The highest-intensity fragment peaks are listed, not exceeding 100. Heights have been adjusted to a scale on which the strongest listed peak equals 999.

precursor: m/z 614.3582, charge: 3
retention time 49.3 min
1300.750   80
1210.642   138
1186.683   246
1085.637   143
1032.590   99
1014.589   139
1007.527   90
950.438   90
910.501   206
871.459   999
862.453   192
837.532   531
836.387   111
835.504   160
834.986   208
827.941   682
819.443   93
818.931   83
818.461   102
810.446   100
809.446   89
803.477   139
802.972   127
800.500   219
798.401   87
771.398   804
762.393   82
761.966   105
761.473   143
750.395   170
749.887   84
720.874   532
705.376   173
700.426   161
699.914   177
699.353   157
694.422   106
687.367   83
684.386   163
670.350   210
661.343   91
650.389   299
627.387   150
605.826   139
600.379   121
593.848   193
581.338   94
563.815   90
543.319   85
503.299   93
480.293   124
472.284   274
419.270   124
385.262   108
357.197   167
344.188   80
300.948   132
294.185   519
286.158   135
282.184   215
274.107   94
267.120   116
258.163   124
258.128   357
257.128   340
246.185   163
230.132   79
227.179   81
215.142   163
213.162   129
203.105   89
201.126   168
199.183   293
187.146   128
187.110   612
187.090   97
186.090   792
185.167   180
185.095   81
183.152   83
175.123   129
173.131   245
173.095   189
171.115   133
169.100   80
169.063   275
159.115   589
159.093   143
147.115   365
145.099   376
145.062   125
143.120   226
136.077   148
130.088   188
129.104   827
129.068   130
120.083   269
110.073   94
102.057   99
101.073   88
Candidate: GQAWVITADVTVKPEVK - 90%
Mods: none
Formula: C84H137N21O25
Calculated monoisotopic mass: 1840.0094 Da
Cleavages seen: 11 of 16
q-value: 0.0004
Source protein: Trigger factor (tig, A0A4R9CHU2)
Protein's organism: Carnobacterium divergens
Order taken from the database: G1-Q2, W4-V5, D9-V10, T11-V12, P14-E15
Peak identities: 129.10 y1-H2O | 186.09 b2 | 147.12 y1 | 257.13 b3 | 650.39 y12^2 | 169.06 b2-NH3 | 472.28 y4 | 1186.68 y11 | 800.50 y7 | 593.85 y11^2 | 130.09 y1-NH3 | 357.20 int. AWV | 246.19 y2 | 159.09 immonium W | 1085.64 y10 | 1014.59 y9 | 600.38 y5 | 102.06 immonium E | 809.45 b8-H2O | 101.07 immonium Q | 543.32 y10^2

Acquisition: Recorded for this sample: material: bacterial cells; medium: meat simulation medium; time: exponential growth phase. Cleavage enzyme: trypsin. The instrument in this experiment was Q Exactive HF-X; ions were fragmented by HCD.